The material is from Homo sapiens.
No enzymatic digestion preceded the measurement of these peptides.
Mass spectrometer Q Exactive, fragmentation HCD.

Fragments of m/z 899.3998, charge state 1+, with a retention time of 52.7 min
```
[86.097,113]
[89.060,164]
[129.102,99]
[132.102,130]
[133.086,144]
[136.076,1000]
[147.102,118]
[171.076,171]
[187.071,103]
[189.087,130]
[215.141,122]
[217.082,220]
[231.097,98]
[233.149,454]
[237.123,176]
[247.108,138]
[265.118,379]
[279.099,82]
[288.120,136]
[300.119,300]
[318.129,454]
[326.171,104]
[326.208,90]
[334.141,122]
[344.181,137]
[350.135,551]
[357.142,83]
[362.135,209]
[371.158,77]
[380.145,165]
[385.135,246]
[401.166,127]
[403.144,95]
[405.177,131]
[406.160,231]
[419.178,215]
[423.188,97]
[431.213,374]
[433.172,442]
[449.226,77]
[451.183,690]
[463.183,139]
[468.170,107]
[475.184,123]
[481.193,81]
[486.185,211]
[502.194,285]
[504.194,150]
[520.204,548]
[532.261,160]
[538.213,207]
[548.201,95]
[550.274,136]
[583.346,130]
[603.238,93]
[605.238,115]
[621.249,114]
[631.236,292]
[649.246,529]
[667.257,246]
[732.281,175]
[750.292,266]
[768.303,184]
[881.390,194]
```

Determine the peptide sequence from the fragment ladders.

The precursor ion at m/z 899.3998 carries charge 1+, so its neutral mass is 898.393 Da.

y ions, from the C-terminus, starting at water plus a proton (19.018):
y1 132.102: +113.084 = L/I
y2 233.149: +101.047 = T
y4 449.226: +216.077 = a gap that may be C + L/I, or D + T, or E + S (this step gives no order)
y5 550.274: +101.048 = T
Spacing between the final y ion and MH+: 349.13 = a gap that may be W + Y (this step gives no order)

With a proton (1.007) as the starting point, the b ladder from the N-terminus reads:
b(n) 187.071: +186.064 = a gap that may be W, or A + D, or E + G (this step gives no order)
b(n) 350.135: +163.064 = Y
b(n) 451.183: +101.048 = T
b(n) 538.213: +87.030 = S
b(n) 667.257: +129.044 = E
b(n) 768.303: +101.046 = T
End of the b ladder to MH+ - H2O: 113.09 = L/I

What the steps support is (186.064 Da)YTSETL; they leave the rest open. Leu and Ile weigh the same, so both are written L.

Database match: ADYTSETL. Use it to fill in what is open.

- AD: calculated 186.064, observed 186.064
The whole peptide comes to 898.392 Da, against 898.393 measured.

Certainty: secure, 99%
What each peak is:
ion	m/z
y1	132.102
y2	233.149
y4	449.226
y5	550.274
b2	187.071
b3	350.135
b4	451.183
b5	538.213
b6	667.257
b7	768.303
y2-H2O	215.141
y3-H2O	344.181
y4-H2O	431.213
y5-H2O	532.261
b4-H2O	433.172
b5-H2O	520.204
b6-H2O	649.246
b7-H2O	750.292
a4	423.188
parent-H2O	881.390
TS-H2O internal	171.076
TS internal	189.087
SE internal	217.082
ET internal	231.097
YT-CO internal	237.123
YT-H2O internal	247.108
YT internal	265.118
DY internal	279.099
TSE-H2O internal	300.119
TSE internal	318.129
DYT-H2O internal	362.135
DYT internal	380.145
TSET internal	419.178
YTSE internal	481.193
Imm-L/I	86.097
Imm-Y	136.076